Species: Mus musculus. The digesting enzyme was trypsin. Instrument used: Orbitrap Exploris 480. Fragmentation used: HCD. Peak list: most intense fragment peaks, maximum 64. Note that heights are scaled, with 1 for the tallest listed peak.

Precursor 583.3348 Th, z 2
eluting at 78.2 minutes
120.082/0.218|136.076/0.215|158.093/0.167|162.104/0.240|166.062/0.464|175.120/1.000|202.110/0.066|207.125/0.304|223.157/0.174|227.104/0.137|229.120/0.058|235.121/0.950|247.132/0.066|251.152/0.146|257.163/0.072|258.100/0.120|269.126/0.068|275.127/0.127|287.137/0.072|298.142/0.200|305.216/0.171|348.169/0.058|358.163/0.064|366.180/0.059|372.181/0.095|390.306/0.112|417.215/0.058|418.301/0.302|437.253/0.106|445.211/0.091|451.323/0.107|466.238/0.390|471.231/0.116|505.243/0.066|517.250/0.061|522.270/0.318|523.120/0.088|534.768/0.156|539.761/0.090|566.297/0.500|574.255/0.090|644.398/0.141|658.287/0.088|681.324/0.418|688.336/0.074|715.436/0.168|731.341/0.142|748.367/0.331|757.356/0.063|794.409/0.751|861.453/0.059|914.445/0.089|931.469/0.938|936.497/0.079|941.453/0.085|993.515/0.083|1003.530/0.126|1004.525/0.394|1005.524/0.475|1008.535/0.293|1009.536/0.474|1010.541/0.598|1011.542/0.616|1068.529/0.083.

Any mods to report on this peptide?
Yes, list a TMTpro tag on the N-terminus.

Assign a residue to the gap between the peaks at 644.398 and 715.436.
The distance between the peaks is 71.038, which fits the residue mass of alanine (A), 71.037.

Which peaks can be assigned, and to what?
175.120 is y1 +R, 522.270 is y4 +AFE, 748.367 is y6 +PE, 418.301 is b1 +[TMTpro]-L, 644.398 is b3 +PE, 715.436 is b4 +A, 158.093 is y1-NH3, 287.137 is y2-NH3, 505.243 is y4-NH3, 731.341 is y6-NH3, 390.306 is a1, 298.142 is internal PEA, 445.211 is internal PEAF, 574.255 is internal PEAFE, 120.082 is imm(F), 305.216 is cleaved tag

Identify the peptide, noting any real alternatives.
[TMTpro]-LPEAFER - 95%